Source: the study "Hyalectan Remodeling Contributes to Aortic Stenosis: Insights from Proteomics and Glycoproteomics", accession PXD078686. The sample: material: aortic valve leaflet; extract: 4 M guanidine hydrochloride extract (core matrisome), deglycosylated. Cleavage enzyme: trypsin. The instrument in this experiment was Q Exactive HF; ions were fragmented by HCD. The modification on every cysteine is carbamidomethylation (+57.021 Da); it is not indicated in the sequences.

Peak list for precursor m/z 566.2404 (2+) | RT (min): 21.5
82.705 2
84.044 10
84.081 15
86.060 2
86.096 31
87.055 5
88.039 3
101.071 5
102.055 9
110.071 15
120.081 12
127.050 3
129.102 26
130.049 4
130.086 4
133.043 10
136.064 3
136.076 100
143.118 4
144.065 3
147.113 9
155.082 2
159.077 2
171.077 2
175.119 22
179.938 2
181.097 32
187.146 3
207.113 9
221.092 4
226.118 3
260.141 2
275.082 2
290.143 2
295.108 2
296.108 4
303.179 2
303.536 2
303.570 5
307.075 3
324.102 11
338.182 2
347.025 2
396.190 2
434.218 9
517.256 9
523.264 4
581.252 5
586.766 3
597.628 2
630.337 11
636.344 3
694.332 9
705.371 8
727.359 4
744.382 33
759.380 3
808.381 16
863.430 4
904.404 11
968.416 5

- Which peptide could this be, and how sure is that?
  YCNLM(ox)MQR 98%

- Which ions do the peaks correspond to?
  84.044 [imm. Q-17]; 86.096 [imm. L/I]; 87.055 [imm. N]; 101.071 [imm. Q]; 133.043 [imm. C(cam)]; 136.076 [imm. Y]; 175.119 [y_1]; 296.108 [a_2]; 303.179 [y_2]; 324.102 [b_2]; 434.218 [y_3]; 517.256 [y_4-64]; 581.252 [y_4]; 630.337 [y_5-64]; 694.332 [y_5]; 744.382 [y_6-64]; 808.381 [y_6]; 968.416 [y_7]